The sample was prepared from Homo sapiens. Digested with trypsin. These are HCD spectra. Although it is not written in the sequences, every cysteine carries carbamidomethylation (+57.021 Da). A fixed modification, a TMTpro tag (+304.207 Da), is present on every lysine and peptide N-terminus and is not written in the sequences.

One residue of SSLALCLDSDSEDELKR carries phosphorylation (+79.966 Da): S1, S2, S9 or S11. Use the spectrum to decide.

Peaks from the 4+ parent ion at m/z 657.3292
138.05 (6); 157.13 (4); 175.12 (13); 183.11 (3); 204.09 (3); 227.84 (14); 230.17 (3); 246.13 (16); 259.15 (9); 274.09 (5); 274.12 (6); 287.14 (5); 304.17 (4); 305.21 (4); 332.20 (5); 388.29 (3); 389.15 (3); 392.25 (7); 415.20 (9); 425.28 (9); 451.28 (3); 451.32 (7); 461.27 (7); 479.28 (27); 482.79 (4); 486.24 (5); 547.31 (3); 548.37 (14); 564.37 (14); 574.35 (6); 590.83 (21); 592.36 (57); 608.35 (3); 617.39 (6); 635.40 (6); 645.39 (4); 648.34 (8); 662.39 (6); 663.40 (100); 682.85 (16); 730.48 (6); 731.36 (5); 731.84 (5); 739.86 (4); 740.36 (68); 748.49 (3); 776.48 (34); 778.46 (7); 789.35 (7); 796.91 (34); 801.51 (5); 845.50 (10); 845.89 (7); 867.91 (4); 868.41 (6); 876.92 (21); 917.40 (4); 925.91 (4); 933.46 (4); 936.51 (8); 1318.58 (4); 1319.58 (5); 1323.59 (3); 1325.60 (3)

S9 fits y7(2+) at 590.83 and y8(2+) at 648.34; the alternative, S11, fails to. The evidence from b3 at 592.36, b4 at 663.40 and b5 at 776.48 fits S9 and not S2. S9 fits b3 at 592.36, b4 at 663.40 and b5 at 776.48; the alternative, S1, fails to. It sits on S9: SSLALCLDS[+79.9663]DSEDELKR.

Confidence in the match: 0.99
Interpreted peaks:
| m/z | ion |
|---|---|
| 663.40 | b4 |
| 740.36 | y10-H3PO4(2+) |
| 592.36 | b3 |
| 796.91 | y11-H3PO4(2+) |
| 776.48 | b5 |
| 479.28 | b2 |
| 876.92 | y12-H3PO4(2+) |
| 590.83 | y7(2+) |
| 682.85 | y9-H3PO4(2+) |
| 246.13 | int(LC-CO) |
| 564.37 | a3 |
| 175.12 | y1 |
| 425.28 | y4(2+) |
| 936.51 | b6 |
| 648.34 | y8(2+) |
| 845.89 | y11(2+) |
| 392.25 | b1 |
| 461.27 | b2-H2O |
| 789.35 | y10(2+) |
| 274.12 | int(LC) |
| 635.40 | a4 |
| 574.35 | b3-H2O |
| 731.84 | y9(2+) |
| 305.21 | tag ion |
| 917.40 | y12-NH3(2+) |
| 482.79 | y5(2+) |
| 645.39 | b4-H2O |
| 933.46 | y13-H3PO4(2+) |
| 925.91 | y12(2+) |
| 748.49 | a5 |
| 547.31 | y6(2+) |
| 451.28 | a2 |
| 389.15 | int(CLD) |